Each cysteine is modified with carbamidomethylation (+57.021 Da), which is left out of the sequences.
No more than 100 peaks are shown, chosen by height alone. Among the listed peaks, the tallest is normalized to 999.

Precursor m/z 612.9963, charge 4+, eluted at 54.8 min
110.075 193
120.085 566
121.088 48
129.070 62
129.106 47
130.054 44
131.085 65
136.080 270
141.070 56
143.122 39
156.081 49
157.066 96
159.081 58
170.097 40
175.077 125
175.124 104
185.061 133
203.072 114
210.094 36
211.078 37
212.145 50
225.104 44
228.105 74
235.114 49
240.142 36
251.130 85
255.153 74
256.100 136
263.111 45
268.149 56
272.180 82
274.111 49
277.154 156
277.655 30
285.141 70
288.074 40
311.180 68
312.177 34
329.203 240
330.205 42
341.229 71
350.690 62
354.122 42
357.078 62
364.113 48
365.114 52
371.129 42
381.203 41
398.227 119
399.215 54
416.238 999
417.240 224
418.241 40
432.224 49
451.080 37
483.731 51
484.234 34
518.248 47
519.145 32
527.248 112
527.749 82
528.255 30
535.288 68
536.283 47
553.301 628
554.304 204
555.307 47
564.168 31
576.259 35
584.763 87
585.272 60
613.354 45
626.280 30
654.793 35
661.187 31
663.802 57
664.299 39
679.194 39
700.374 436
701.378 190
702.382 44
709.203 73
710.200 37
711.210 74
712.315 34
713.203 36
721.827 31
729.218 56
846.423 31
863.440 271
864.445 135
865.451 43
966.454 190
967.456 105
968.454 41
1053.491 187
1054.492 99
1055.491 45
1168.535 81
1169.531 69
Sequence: NSADGLN[Deamidated]MFDGTDSCYFHSGPR
Estimated confidence: 30%
Other contenders: N[Deamidated]SADGLNMFDGTDSCYFHSGPR [20%]; NSADGLNMFDGTDSCYFHSGPR via the M+1 peak [10%]; another sequence or form [40%]
Observed mass: 2447.956 Da
Interpreted peaks, taking the likeliest candidate:
- y3-H2O, 311.180

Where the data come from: Sample species: Homo sapiens. Digestion of the proteins employed trypsin. The peptide ions were fragmented by HCD.